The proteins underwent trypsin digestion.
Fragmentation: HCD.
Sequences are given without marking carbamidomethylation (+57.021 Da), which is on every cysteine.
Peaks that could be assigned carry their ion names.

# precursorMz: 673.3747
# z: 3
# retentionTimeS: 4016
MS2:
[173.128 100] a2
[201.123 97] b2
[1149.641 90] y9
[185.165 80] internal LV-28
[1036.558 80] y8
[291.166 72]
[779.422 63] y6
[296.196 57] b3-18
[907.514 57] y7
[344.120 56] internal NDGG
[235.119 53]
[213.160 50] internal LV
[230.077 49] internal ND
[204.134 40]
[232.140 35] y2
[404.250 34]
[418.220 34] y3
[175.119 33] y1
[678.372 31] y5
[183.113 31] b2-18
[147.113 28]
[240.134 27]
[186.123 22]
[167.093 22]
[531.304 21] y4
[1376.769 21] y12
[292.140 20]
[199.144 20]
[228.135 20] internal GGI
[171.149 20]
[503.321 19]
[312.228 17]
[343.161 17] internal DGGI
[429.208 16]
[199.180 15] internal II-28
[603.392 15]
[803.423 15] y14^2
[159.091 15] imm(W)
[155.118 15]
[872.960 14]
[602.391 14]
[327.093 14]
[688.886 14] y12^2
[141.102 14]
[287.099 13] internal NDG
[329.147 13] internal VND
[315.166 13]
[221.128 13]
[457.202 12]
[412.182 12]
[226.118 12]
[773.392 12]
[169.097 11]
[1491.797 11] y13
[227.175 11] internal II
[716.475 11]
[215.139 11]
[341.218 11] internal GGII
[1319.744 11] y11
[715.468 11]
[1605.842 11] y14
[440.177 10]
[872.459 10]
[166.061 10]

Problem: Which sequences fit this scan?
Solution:
1. LSLVNDGGIIEKTFLWGR	high, 99%

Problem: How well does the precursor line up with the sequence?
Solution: The calculated value is m/z 673.3738, and the resulting error is +1.3 ppm.